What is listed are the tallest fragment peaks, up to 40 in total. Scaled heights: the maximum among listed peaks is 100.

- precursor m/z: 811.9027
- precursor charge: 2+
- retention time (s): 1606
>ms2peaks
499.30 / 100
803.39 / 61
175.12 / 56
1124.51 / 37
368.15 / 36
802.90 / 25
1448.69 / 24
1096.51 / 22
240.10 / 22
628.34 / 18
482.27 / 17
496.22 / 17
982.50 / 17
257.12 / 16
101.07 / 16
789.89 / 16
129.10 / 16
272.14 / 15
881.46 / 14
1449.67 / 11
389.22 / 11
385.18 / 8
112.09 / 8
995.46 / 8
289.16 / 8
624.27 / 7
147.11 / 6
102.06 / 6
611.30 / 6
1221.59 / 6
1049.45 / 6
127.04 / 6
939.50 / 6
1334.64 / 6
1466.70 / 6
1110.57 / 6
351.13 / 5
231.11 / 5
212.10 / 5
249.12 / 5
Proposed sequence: [Gln->pyro-Glu]-QQQQQTNREPLNR 99%
PTMs: cyclisation to pyroglutamate on the N-terminus; Precursor error: -0.8 ppm; Bond coverage: 8 of 12; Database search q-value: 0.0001; Protein: RNA-binding protein 4F (Rnp4F, Q9W4D2); Protein positions: 650-662; Order not fixed by the main ion series: Q1-Q2, T6-R8, P10-L11
Peaks accounted for:
| m/z | ion |
|---|---|
| 499.30 | y4 |
| 803.39 | p-NH3²⁺ |
| 175.12 | y1 |
| 1124.51 | b9 |
| 368.15 | b3 |
| 802.90 | p-H2O²⁺ |
| 1448.69 | b12 |
| 1096.51 | a9 |
| 240.10 | b2 |
| 628.34 | y5 |
| 482.27 | y4-NH3 |
| 496.22 | b4 |
| 982.50 | y8-NH3 |
| 257.12 | QQ internal |
| 101.07 | Imm-Q |
| 272.14 | y2-NH3 |
| 881.46 | y7-NH3 |
| 385.18 | QQQ internal |
| 112.09 | Imm-R-NH3 |
| 995.46 | b8 |
| 289.16 | y2 |
| 624.27 | b5 |
| 102.06 | Imm-E |
| 1334.64 | b11 |
| 1110.57 | y9-NH3 |
| 351.13 | b3-NH3 |
| 212.10 | a2 |

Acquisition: The sample comes from Drosophila melanogaster. Digestion was done with trypsin. Spectra were recorded on Q Exactive using HCD fragmentation.